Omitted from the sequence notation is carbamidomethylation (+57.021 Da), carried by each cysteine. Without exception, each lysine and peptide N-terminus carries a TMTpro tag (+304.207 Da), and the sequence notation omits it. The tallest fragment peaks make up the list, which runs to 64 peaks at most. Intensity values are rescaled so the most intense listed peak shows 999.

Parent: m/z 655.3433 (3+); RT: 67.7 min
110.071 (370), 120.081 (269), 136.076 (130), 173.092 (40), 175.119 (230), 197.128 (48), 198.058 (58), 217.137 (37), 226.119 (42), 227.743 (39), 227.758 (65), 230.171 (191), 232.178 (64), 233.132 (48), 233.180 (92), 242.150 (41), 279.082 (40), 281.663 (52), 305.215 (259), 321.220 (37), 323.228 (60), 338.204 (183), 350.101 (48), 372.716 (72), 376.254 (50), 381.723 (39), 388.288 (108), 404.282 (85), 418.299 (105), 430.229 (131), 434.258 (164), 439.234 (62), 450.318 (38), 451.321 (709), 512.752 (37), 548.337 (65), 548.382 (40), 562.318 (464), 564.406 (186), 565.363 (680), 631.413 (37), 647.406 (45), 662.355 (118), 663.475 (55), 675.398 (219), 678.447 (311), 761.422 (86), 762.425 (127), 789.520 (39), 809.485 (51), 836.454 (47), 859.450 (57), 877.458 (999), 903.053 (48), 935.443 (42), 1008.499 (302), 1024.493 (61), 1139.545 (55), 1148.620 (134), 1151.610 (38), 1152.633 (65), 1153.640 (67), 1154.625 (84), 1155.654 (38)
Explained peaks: 451.32 y1, 565.36 y2, 678.45 y3, 809.49 y4, 434.26 b1, 562.32 b2, 675.40 b3, 762.43 b4, 877.46 b5, 1024.49 b6, 548.34 y2-NH3, 859.45 b5-H2O, 647.41 a3, 242.15 internal QL, 279.08 internal M(+15.99)M, 350.10 internal SDM(+15.99), 305.22 intact tag
Top hit: EQLSDM(+15.99)MMINK 0.65; EQLSDMM(+15.99)MINK 0.25; EQLSDMMM(+15.99)INK 0.10
Protein's organism: Homo sapiens
Precursor neutral mass: 1963.008 Da

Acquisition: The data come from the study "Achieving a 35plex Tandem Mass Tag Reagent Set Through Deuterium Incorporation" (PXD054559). The sample comes from Homo sapiens. Recorded for this sample: material: cells. The sample was digested using trypsin. Fragmentation = HCD.